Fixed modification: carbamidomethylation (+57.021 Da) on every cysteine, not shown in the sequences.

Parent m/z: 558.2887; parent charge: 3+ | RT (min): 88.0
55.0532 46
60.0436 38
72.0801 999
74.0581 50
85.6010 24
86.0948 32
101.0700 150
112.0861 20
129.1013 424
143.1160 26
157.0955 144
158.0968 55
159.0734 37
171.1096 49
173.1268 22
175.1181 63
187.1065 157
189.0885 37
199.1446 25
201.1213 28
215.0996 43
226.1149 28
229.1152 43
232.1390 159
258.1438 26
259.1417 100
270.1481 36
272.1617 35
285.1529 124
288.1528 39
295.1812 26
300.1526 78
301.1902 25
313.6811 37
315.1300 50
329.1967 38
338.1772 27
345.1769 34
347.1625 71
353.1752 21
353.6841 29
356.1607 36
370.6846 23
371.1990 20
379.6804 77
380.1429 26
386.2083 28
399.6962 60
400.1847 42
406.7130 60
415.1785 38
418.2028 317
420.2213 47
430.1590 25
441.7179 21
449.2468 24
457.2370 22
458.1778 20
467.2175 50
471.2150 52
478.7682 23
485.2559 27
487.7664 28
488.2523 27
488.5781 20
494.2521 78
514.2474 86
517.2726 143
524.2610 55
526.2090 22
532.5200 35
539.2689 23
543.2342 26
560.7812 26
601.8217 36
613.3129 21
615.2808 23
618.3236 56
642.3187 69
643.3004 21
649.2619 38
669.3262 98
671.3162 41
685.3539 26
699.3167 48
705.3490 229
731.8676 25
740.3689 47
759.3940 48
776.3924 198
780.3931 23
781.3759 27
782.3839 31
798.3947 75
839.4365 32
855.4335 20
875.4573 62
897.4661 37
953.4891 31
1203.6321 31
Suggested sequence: GVQDALDVVASTVADGR, very strong
Calculated monoisotopic mass: 1671.8428 Da | Cleavages seen: 14 of 16
Fragment assignments:
175.1181,y1
232.1390,y2
347.1625,y3
418.2028,y4
517.2726,y5
259.1417,y5(2+)
618.3236,y6
705.3490,y7
353.1752,y7(2+)
776.3924,y8
875.4573,y9
487.7664,y10(2+)
601.8217,y12(2+)
157.0955,b2
285.1529,b3
400.1847,b4
471.2150,b5
798.3947,b8
897.4661,b9
478.7682,y10-H2O(2+)
780.3931,b8-H2O
781.3759,b8-NH3
129.1013,a2
173.1268,internal TV-CO
187.1065,internal DV-CO
199.1446,internal VV
201.1213,internal TV
215.0996,internal DV
229.1152,internal LD
258.1438,internal VAS
272.1617,internal TVA
288.1528,internal STV
300.1526,internal DAL
315.1300,internal QDA
415.1785,internal DALD
60.0436,imm S
72.0801,imm V
86.0948,imm L/I
101.0700,imm Q
112.0861,imm R-NH3

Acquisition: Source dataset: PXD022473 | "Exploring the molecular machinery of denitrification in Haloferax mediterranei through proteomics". Organism(s): Haloferax mediterranei ATCC 33500. Membrane pellet solubilised with Triton X-100, enriched by DEAE-Sepharose then Q-Sepharose; TCA precipitation, reduction, alkylation, trypsin in-solution digestion, C18 desalting; Agilent 1290 LC with AdvanceBio peptide mapping column, 6550 QTOF, positive ESI, Auto MS/MS top 20. Recorded for this sample: strain: R-4 (ATCC 33500); material: membrane fraction (detergent micelles); genotype: wild type; treatment: anaerobic with 50 mM nitrate (denitrifying); time: 6 days anaerobic incubation; medium: 20% salt water with 0.5% yeast extract; extract: Triton X-100 solubilised membrane proteins; method: reversed-phase peptide LC, positive ESI QTOF, Auto MS/MS. Peptides were generated by digestion with trypsin. Fragmentation by CID.